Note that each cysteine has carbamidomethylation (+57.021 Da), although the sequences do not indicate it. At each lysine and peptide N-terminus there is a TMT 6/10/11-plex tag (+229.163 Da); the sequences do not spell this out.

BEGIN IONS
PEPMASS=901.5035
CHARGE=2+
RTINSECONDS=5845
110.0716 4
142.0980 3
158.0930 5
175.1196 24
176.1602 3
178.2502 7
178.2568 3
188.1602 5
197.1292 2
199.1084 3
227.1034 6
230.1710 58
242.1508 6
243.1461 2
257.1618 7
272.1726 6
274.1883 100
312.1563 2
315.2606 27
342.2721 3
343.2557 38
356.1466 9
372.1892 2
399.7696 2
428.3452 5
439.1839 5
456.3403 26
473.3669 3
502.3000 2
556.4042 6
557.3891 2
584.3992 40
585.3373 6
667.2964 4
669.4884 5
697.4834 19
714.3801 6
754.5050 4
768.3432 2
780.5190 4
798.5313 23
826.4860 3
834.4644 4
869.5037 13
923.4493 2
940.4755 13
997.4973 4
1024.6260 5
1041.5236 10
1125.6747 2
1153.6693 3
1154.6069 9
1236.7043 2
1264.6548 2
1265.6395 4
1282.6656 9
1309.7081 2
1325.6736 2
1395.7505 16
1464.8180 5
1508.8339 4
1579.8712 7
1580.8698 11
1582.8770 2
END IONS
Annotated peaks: 274.1883 y2; 230.1710 cleaved tag; 584.3992 b3; 343.2557 b1; 315.2606 a1; 456.3403 b2; 175.1196 y1; 798.5313 b5; 697.4834 b4; 1395.7505 y12-CH4SO; 869.5037 prec-CH4SO²⁺; 940.4755 y8-CH4SO; 1041.5236 y9-CH4SO; 1282.6656 y11-CH4SO; 1154.6069 y10-CH4SO; 356.1466 internal PEE; 257.1618 y2-NH3; 227.1034 internal PE; 585.3373 y5-CH4SO; 242.1508 internal IQ; 556.4042 a3; 714.3801 y6-CH4SO; 1024.6260 b7; 669.4884 a4; 158.0930 y1-NH3; 1464.8180 b11-CH4SO; 428.3452 a2; 780.5190 b5-H2O; 1153.6693 b8; 199.1084 internal TP; 502.3000 y4; 372.1892 y3-NH3; 1125.6747 a8; 1236.7043 b9-CH4SO
What it could be:
  IIQITPEEM(ox)LDVR (confident, 99%)
Modifications: oxidation on M9 | Precursor mass error: +3.7 ppm | Explained intensity: 82% | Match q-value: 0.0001 | Residues whose order the peaks leave open: P6-E7, L10-D11

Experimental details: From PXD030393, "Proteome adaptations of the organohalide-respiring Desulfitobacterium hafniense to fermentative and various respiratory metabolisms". Organism(s): Desulfitobacterium hafniense DCB-2. Experimental condition: strain: DCB-2; material: cells; extract: OFF-Gel peptide fraction; fraction: 01. Proteins were digested with trypsin. Fragmentation by HCD; spectra measured on Orbitrap Fusion Lumos.